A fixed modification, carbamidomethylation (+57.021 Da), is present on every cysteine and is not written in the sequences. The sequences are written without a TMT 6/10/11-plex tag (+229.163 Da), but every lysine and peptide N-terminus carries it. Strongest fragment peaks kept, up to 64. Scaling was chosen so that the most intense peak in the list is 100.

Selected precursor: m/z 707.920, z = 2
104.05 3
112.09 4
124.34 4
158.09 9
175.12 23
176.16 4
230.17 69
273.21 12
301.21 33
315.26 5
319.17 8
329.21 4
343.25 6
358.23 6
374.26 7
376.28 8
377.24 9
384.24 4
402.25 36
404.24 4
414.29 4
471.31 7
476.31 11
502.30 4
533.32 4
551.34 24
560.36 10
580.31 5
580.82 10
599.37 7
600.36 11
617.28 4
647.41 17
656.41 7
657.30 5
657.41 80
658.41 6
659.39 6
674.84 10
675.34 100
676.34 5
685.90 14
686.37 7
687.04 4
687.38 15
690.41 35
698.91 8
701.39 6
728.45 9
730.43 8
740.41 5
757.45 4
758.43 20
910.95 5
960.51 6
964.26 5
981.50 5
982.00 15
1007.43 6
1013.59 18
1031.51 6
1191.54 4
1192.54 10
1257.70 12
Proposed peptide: ATPTSAPPSK (0.99)
Modified residues: only the fixed ones
Molecular formula: C57[13C]8H109N13[15N]2O19
Bond coverage: 7 of 9
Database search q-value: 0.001
Protein match: IK cytokine (IK, Q5ZHM2)
Organism: Gallus gallus
Neutral mass: 1413.825 Da
Order taken from the database: P3-T4, P8-S9
Peak assignments: 230.17 [intact tag]; 273.21 [a1]; 301.21 [b1]; 374.26 [a2]; 376.28 [y1]; 384.24 [b2-H2O]; 402.25 [b2]; 471.31 [a3]; 560.36 [y3]; 600.36 [b4]; 657.41 [y4]; 659.39 [a5]; 687.38 [b5]; 698.91 [prec-H2O 2+]; 728.45 [y5]; 730.43 [a6]; 740.41 [b6-H2O]; 758.43 [b6]; 1013.59 [y8]

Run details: Organism of origin: Gallus gallus. Sample conditions: strain: specific-pathogen-free chicken; material: bursa of Fabricius; fraction: 5. Proteins were proteolysed with trypsin. Run on Q Exactive Plus, fragmented with HCD.